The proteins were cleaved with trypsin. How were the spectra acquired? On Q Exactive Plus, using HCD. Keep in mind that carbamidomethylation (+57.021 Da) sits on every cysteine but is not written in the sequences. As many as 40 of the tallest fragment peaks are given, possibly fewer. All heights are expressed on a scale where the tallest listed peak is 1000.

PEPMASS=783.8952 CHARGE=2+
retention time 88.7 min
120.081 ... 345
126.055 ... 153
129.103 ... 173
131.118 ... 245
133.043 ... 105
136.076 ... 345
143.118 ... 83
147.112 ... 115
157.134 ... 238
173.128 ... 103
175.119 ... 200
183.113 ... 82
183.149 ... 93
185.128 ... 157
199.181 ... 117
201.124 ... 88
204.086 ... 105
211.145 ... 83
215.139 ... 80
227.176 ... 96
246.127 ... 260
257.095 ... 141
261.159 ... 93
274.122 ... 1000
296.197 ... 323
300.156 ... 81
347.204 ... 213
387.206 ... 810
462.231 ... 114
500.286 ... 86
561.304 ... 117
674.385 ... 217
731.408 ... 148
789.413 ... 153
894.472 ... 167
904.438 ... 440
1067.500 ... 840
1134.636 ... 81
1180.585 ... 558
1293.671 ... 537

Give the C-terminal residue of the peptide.
It is arginine (R).

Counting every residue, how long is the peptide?
It contains 13 residues.

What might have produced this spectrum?
ICLLYDDIVDTAR
Certainty: firm, 99%

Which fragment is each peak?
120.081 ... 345 none
126.055 ... 153 none
129.103 ... 173 none
131.118 ... 245 none
133.043 ... 105 imm. C(cam)
136.076 ... 345 imm. Y
143.118 ... 83 none
147.112 ... 115 none
157.134 ... 238 none
173.128 ... 103 none
175.119 ... 200 y1+
183.113 ... 82 none
183.149 ... 93 none
185.128 ... 157 none
199.181 ... 117 internal LL-CO
201.124 ... 88 none
204.086 ... 105 none
211.145 ... 83 none
215.139 ... 80 none
227.176 ... 96 internal LL
246.127 ... 260 a2+
257.095 ... 141 none
261.159 ... 93 none
274.122 ... 1000 b2+
296.197 ... 323 none
300.156 ... 81 none
347.204 ... 213 y3+
387.206 ... 810 b3+
462.231 ... 114 y4+
500.286 ... 86 b4+
561.304 ... 117 y5+
674.385 ... 217 y6+
731.408 ... 148 none
789.413 ... 153 y7+
894.472 ... 167 none
904.438 ... 440 y8+
1067.500 ... 840 y9+
1134.636 ... 81 none
1180.585 ... 558 y10+
1293.671 ... 537 y11+

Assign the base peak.
m/z 274.122 = b2+; the first 2 residues (IC), charge 1+.

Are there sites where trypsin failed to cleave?
It has none.